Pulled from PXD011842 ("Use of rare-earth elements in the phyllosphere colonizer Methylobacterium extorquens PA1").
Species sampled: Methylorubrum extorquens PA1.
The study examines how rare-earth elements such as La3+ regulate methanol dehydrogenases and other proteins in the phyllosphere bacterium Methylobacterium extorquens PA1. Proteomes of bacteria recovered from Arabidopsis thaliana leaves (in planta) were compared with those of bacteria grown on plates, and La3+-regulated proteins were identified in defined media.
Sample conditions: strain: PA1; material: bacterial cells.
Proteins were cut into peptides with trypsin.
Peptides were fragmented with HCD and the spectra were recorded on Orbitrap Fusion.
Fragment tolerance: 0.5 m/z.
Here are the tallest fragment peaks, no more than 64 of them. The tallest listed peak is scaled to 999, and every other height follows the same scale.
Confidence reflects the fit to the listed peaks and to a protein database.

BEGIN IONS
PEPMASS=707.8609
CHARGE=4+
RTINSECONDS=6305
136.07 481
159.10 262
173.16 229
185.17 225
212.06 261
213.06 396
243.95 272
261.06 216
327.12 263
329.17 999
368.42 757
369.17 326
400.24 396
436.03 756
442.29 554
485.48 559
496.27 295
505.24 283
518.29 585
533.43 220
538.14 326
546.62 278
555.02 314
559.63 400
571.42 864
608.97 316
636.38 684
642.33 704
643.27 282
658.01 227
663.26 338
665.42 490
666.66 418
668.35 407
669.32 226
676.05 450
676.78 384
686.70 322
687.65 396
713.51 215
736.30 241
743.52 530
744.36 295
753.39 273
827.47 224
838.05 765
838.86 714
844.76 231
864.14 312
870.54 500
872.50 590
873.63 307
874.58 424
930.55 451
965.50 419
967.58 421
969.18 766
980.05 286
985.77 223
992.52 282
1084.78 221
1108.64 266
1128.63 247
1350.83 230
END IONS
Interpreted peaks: 136.07 [immonium Y] | 159.10 [immonium W] | 329.17 [y3] | 442.29 [y4] | 505.24 [b10²⁺] | 518.29 [b5] | 555.02 [b11²⁺] | 571.42 [y5] | 636.38 [b12²⁺] | 642.33 [y6] | 643.27 [y6+i] | 665.42 [b6] | 736.30 [b7] | 743.52 [y7] | 744.36 [y7+i] | 864.14 [b16-H2O²⁺] | 872.50 [y8] | 873.63 [y8+i] | 992.52 [b10-NH3] | 1108.64 [b11]
Candidate: HVAPLFAGDTVYAWSEVLETAELPGR
Confidence: confident, 99%
Modifications: none | Formula: C130H194N32O39 | Theoretical neutral mass: 2827.4181 Da | Matched intensity: 36% | Cleavages seen: 12 of 25